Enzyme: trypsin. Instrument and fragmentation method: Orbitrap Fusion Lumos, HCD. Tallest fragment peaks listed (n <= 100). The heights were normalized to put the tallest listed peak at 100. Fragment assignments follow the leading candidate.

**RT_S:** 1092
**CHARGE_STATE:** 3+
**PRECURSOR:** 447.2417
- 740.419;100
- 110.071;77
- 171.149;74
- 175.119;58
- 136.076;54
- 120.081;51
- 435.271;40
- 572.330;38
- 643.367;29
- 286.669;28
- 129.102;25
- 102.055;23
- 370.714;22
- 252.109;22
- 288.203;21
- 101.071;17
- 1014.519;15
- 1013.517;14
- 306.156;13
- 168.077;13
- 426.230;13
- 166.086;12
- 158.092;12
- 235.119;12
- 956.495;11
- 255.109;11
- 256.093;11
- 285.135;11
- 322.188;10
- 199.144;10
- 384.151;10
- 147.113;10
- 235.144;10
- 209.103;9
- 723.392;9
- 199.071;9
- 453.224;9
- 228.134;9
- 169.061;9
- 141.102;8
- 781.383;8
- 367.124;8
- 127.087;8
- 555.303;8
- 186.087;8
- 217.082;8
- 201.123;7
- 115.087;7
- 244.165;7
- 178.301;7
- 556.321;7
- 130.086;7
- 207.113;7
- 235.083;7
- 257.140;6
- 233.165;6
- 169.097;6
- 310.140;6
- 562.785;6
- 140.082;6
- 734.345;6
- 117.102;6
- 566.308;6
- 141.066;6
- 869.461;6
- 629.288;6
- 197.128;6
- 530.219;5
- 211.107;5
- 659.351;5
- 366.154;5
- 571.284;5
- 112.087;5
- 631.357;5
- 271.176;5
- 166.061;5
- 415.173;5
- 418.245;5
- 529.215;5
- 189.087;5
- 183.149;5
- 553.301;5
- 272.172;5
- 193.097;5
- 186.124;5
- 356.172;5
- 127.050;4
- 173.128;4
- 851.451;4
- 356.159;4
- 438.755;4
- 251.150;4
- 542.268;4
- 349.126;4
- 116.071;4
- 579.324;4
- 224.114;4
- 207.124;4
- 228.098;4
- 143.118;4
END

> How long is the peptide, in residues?
The peptide is 12 residues long.

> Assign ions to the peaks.
175.119 -> y1 +R | 288.203 -> y2 +L | 435.271 -> y3 +F | 572.330 -> y4 +H | 286.669 -> y4^2 | 643.367 -> y5 +A | 322.188 -> y5^2 | 740.419 -> y6 +P | 370.714 -> y6^2 | 869.461 -> y7 +E | 956.495 -> y8 +S | 1013.517 -> y9 +G | 199.144 -> b2 +VV | 453.224 -> b9^2 | 158.092 -> y1-NH3 | 271.176 -> y2-NH3 | 418.245 -> y3-NH3 | 555.303 -> y4-NH3 | 723.392 -> y6-NH3 | 851.451 -> y7-H2O | 426.230 -> y7-H2O^2 | 171.149 -> a2 | 141.102 -> internal PA-CO | 169.097 -> internal PA | 186.087 -> internal QG | 189.087 -> internal SE-CO | 199.071 -> internal SE-H2O | 209.103 -> internal AH | 217.082 -> internal SE | 228.134 -> internal VQ | 257.140 -> internal HF-CO | 285.135 -> internal HF | 306.156 -> internal PAH | 356.172 -> internal AHF | 566.308 -> internal PAHFL | 101.071 -> imm(Q) | 102.055 -> imm(E) | 110.071 -> imm(H) | 112.087 -> imm(R-NH3) | 120.081 -> imm(F) | 1014.519 -> y9 M+1

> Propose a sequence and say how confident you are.
VVQGSEPAHFLR
Probability: 0.99
Other candidates: none in contention

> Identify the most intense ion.
The peak at m/z 740.419 is assigned to y6, which represents the last 6 residues (PAHFLR), charge 1+.

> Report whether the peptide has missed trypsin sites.
Zero missed sites.